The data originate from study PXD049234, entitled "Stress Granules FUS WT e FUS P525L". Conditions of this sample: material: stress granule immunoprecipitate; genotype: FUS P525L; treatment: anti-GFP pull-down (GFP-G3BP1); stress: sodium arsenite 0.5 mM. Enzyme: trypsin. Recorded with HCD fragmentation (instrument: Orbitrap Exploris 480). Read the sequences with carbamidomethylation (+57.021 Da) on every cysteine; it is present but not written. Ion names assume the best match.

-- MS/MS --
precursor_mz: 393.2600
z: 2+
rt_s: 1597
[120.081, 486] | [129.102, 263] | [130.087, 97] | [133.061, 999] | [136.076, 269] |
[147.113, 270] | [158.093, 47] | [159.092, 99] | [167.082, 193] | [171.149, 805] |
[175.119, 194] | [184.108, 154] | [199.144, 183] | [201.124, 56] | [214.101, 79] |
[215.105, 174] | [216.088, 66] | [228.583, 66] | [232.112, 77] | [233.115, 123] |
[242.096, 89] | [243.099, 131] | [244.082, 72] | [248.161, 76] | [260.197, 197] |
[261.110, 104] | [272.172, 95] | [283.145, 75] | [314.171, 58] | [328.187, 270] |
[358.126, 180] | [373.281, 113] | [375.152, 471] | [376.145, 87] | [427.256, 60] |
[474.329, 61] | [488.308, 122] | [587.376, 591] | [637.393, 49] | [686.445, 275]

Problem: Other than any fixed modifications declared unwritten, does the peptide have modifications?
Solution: No, nothing to report.

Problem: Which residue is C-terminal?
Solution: Lysine, written K.

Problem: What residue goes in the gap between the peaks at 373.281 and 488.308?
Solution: Delta = 115.027; match: aspartate (D) (residue mass 115.027).

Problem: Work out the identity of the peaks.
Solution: 147.113 is y1 +K | 260.197 is y2 +L | 373.281 is y3 +L | 488.308 is y4 +D | 587.376 is y5 +V | 686.445 is y6 +V | 199.144 is b2 +VV | 129.102 is y1-H2O | 130.087 is y1-NH3 | 171.149 is a2 | 314.171 is internal VVD | 328.187 is internal VDL | 427.256 is internal VVDL

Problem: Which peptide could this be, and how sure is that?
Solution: VVVDLLK
Estimated confidence: 0.99